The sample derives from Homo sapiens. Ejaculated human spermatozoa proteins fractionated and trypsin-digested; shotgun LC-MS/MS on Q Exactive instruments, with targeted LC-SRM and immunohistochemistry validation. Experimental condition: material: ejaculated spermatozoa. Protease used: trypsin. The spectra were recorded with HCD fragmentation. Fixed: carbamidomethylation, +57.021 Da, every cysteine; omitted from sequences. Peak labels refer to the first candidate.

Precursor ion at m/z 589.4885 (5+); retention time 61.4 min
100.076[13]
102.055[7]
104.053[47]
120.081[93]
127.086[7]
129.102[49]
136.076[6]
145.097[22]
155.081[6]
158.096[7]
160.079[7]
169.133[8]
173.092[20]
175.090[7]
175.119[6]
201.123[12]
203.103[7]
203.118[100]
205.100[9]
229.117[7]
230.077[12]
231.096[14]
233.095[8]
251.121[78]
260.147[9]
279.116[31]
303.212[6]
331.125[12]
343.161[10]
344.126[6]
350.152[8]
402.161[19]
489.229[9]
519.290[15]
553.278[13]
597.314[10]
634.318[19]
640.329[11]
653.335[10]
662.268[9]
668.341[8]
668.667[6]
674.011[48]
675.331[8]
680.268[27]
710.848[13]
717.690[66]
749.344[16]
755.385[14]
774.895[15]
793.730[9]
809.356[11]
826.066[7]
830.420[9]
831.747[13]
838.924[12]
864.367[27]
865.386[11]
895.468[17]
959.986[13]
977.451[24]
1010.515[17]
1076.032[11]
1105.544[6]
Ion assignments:
| m/z | ion |
|---|---|
| 303.212 | y2 |
| 519.290 | y4 |
| 260.147 | y4++ |
| 634.318 | y5 |
| 749.344 | y6 |
| 864.367 | y7 |
| 977.451 | y8 |
| 489.229 | y8++ |
| 1105.544 | y9 |
| 553.278 | y9++ |
| 653.335 | y11++ |
| 710.848 | y12++ |
| 774.895 | y13++ |
| 838.924 | y14++ |
| 895.468 | y15++ |
| 597.314 | y15+++ |
| 959.986 | y16++ |
| 640.329 | y16+++ |
| 1010.515 | y17++ |
| 674.011 | y17+++ |
| 1076.032 | y18++ |
| 717.690 | y18+++ |
| 755.385 | y19+++ |
| 793.730 | y20+++ |
| 831.747 | y21+++ |
| 279.116 | b2 |
| 350.152 | b3 |
| 680.268 | b6 |
| 129.102 | y1-H2O |
| 251.121 | a2 |
| 145.097 | AT-CO internal |
| 155.081 | AT-H2O internal |
| 173.092 | AT internal |
| 201.123 | SI internal |
| 203.103 | TE-CO internal |
| 205.100 | MT-CO internal |
| 229.117 | DL internal |
| 230.077 | ND internal |
| 231.096 | TE internal |
| 233.095 | MT internal |
| 331.125 | TND internal |
| 343.161 | NDL internal |
| 402.161 | ATND internal |
| 102.055 | imm(E) |
| 104.053 | imm(M) |
| 120.081 | imm(F) |
First choice: FMATNDLMTELQKDSIKLDDDSERK (prob. 0.99)
Monoisotopic mass: 2942.4001 Da
Precursor mass error: +2.0 ppm
Backbone bonds with an ion: 20 of 24
Protein: Cullin-associated NEDD8-dissociated protein 1 (CAND1, Q86VP6)
Location: 24-48
Residues whose order the peaks leave open: F1-M2, S15-I16, S22-E23, R24-K25